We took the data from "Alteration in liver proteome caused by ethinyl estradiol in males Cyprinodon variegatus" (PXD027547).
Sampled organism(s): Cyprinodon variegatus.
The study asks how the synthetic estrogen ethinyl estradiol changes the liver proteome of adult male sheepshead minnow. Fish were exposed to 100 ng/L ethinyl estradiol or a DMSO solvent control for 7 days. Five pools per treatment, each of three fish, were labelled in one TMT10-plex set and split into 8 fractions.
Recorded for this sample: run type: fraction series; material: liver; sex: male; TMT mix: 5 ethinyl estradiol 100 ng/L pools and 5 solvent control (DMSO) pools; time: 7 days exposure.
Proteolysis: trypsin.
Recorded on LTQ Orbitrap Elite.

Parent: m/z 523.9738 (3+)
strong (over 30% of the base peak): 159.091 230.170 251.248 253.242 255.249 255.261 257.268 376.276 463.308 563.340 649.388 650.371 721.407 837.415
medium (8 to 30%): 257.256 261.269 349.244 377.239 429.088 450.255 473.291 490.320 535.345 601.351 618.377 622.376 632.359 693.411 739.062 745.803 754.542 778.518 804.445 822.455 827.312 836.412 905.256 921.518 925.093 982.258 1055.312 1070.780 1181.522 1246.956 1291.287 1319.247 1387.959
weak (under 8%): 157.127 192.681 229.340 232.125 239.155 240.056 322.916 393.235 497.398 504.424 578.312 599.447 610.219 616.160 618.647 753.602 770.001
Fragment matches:
159.09	imm W
230.17	intact tag
376.28	y1
393.24	b1
450.26	b2
463.31	y2
535.35	a3
563.34	b3
622.38	a4
632.36	b4-H2O
649.39	y3
650.37	b4
693.41	a5
721.41	b5
804.45	b6-H2O
822.46	b6
921.52	b7
Leading candidate: (+229.16)-YGLSATVWSK(+229.16) (99%)
Modifications: a TMT 6/10/11-plex tag on the N-terminus and a TMT 6/10/11-plex tag on K10 | Elemental formula: C68[13C]8H118N14[15N]2O19 | Theoretical neutral mass: 1568.8968 Da | Precursor mass error: +1.7 ppm | Bonds covered: 9 of 9 | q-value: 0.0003 | Protein match: Aldehyde dehydrogenase 8 family, member A1 (A0A3Q2C7C0) | Position in protein: 396-405 | Organism: Cyprinodon variegatus | Observed mass: 1568.900 Da | Order not shown by the fragments: none